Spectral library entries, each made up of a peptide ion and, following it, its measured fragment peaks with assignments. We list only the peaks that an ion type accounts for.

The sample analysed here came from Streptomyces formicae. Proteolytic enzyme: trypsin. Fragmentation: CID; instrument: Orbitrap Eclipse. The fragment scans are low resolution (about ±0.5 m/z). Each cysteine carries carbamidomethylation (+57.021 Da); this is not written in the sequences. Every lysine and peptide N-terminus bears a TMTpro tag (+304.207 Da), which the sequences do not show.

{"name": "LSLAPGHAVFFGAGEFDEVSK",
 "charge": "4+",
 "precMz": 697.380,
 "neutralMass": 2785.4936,
 "mass_to_charge": [451.33,452.34,538.37,539.38,575.87,637.46,638.40,649.63,689.45,722.88,786.94,880.46,953.49,1011.05,1075.52],
 "i": [54,8,100,18,21,16,3,20,4,13,12,18,10,4,27],
 "annotation": ["y1","y1 M+1","y2","y2 M+1","b9²⁺","y3","y3 M+1","b10²⁺","b4","b11²⁺","b13²⁺","b15²⁺","b16²⁺","b17²⁺","b18²⁺"]}
Posterior probability: 98%

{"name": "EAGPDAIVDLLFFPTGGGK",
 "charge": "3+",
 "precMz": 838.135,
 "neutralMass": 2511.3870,
 "mass_to_charge": [410.70,451.28,479.77,484.22,508.28,509.29,565.34,586.78,643.46,690.90,699.91,723.42,764.86,773.39,777.79,802.48,803.33,820.50,821.48,847.00,895.43,967.55,968.51,1114.59,1115.60,1172.65,1398.72,1692.92,1694.03],
 "i": [14,9,15,9,23,6,10,12,62,7,100,5,23,49,5,10,5,100,16,8,10,25,8,15,5,7,4,11,4],
 "annotation": ["y6²⁺","y1","b7²⁺","y7²⁺","y2","y2 M+1","y3","b9²⁺","b10²⁺","b11-H2O²⁺","b11²⁺","y5","b12-H2O²⁺ or b12-NH3²⁺","b12²⁺","y12²⁺","y6-H2O","y6-H2O M+1","y6","y6 M+1","b13²⁺","b14²⁺","y7","y7 M+1","y8","y8 M+1","b9","b11","b13","b13 M+1"]}
Posterior probability: 99%